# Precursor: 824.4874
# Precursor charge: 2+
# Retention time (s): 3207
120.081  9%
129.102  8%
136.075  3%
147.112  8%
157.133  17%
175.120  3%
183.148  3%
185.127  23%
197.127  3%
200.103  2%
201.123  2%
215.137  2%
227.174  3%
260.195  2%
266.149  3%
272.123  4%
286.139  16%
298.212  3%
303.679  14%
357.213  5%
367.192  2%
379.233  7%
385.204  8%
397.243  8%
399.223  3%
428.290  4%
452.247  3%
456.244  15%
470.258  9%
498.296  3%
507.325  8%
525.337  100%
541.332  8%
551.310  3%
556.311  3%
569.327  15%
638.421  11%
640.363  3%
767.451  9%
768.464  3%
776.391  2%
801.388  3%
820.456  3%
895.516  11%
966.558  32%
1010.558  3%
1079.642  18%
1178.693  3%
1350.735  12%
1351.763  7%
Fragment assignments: y1 +K at 147.112, y2 +L at 260.195, y4 +PA at 428.290, y5 +P at 525.337, y6 +L at 638.421, y8 +QE at 895.516, y9 +A at 966.558, y10 +I at 1079.642, b2 +AL at 185.127, b3 +I at 298.212, b5 +GD at 470.258, b6 +V at 569.327, y1-H2O at 129.102, b5-H2O at 452.247, a2 at 157.133, a6 at 541.332, internal AQ at 200.103, internal LI at 227.174, internal PPA at 266.149, internal GDV at 272.123, internal IGD at 286.139, internal LPPA at 379.233, internal IGDV at 385.204, internal LIGD at 399.223
Peptide: ALIGDVIAQELPPALK (very strong, 99%)
Molecular formula: C76H130N18O22
Monoisotopic mass: 1646.9607 Da
Intensity explained: 70%
Bonds covered: 11 of 15
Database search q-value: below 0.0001
Neutral mass: 1646.960 Da

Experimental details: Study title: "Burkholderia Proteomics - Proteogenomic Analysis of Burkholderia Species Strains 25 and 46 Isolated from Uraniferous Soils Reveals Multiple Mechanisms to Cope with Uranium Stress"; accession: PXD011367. The sample was obtained from Burkholderia sp. H5.7(2011). Sample details: strain: SRS-46; genome: SAMN08567954; material: cells; treatment: uranyl nitrate; dose: 1000 µM uranium; time: 1 day; medium: 4 M medium with 0.04% yeast extract. Proteins were subjected to digestion with trypsin. Measured on Q Exactive.